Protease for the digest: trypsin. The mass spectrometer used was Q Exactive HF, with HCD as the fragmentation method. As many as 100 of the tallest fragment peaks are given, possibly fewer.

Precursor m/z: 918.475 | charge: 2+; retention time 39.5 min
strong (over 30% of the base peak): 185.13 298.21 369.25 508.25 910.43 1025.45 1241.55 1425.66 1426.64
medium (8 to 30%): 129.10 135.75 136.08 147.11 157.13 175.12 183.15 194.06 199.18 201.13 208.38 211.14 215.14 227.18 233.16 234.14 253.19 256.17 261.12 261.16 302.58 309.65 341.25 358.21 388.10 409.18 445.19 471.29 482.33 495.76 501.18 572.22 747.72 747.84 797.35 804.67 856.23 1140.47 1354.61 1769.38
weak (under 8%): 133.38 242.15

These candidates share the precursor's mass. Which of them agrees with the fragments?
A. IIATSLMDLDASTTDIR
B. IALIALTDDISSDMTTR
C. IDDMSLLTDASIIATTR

Choice B (IALIALTDDISSDMTTR). The b and y ions that match come to 3 for A, 12 for B and 1 for C.

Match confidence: 99%
Peak annotations:
- y1+, 175.12
- y4+, 508.25
- y7+, 797.35
- y8+, 910.43
- y9+, 1025.45
- y10+, 1140.47
- y11+, 1241.55
- y12+, 1354.61
- y13+, 1425.66
- b2+, 185.13
- b3+, 298.21
- b5+, 482.33
- a2+, 157.13
- LI-CO internal, 199.18
- IS internal, 201.13
- LT internal, 215.14
- LI internal, 227.18
- ALIA internal, 369.25
- LTDD internal, 445.19